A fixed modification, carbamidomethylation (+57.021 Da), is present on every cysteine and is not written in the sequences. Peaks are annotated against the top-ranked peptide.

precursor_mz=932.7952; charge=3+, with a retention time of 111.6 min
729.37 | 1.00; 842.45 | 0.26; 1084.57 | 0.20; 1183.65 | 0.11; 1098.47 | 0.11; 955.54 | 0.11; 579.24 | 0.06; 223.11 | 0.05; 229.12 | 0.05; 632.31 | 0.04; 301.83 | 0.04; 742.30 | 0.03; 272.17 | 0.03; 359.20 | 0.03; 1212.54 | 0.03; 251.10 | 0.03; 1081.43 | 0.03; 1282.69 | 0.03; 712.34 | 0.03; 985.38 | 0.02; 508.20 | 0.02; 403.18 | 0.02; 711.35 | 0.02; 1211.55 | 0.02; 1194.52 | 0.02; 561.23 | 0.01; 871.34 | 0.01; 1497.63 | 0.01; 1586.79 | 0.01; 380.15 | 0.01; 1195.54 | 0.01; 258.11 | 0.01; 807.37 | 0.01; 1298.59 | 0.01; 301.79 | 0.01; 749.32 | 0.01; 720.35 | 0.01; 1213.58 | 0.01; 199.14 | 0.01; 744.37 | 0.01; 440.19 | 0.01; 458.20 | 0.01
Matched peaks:
y2 +PR 272.17
y3 +S 359.20
y5 +SW 632.31
y6 +P 729.37
y7 +I 842.45
y8 +L 955.54
y9 +E 1084.57
y10 +V 1183.65
y11 +V 1282.69
b2 +SY 251.10
b3 +E 380.15
b4 +Q 508.20
b5 +A 579.24
b6 +Y 742.30
b7 +E 871.34
b8 +N 985.38
b9 +L 1098.47
b10 +L 1211.55
b11 +S 1298.59
y6-H2O 711.35
y6-NH3 712.34
b5-H2O 561.23
b9-NH3 1081.43
b10-NH3 1194.52
b13-NH3 1497.63
a2 223.11
int VV 199.14
int EV 229.12
int EQ 258.11
int SSEV 403.18
int PSWS 458.20
b10 M+1 1212.54
Proposed peptide: SYEQAYENLLSSEVVELIPSWSPR, 0.99
PTMs: none; Formula: C126H190N30O42; Monoisotopic mass: 2795.3654 Da; Precursor error: -0.6 ppm; Bond coverage: 19 of 23; Residues the ladder does not order: S1-Y2, S12-E13, S20-W21, P23-R24

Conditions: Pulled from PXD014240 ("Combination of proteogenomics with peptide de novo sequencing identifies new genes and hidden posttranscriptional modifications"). Species sampled: Sordaria macrospora. The sample: strain: R19027 (wild type); genotype: wild type; genome: PRJNA391581; material: mycelium; time: 7 days; medium: BMM liquid medium; method: trypsin digestion, pH 8. Proteins were proteolysed with trypsin.